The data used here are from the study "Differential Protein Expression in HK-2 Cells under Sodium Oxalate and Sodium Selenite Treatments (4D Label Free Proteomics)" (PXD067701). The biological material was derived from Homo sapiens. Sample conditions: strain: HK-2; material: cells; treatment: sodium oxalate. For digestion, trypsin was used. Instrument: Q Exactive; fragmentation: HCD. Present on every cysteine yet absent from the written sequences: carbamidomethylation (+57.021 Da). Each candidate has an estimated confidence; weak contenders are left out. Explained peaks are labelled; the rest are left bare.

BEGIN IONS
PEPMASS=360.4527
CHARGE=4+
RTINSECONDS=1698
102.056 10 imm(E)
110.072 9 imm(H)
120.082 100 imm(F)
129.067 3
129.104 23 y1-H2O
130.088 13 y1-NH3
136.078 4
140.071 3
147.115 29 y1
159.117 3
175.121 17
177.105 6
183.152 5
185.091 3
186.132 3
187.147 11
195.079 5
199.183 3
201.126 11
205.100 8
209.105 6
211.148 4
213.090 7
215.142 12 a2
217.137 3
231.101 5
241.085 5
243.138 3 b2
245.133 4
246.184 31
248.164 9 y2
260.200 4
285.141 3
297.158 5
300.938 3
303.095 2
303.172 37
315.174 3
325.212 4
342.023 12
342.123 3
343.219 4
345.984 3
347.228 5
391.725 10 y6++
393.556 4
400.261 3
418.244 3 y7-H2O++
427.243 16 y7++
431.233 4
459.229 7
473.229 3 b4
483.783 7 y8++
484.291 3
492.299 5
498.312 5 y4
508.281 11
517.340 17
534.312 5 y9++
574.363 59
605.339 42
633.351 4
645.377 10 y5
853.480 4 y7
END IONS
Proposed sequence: IEETLAHFHLTK, probability 99%
PTMs: none
Chemical formula: C66H103N17O19
Theoretical neutral mass: 1437.7616 Da
Precursor mass error: +13.9 ppm
Cleavages seen: 9 of 11
Organism: Homo sapiens
Observed mass: 1437.782 Da
Termini: one end was not made by the enzyme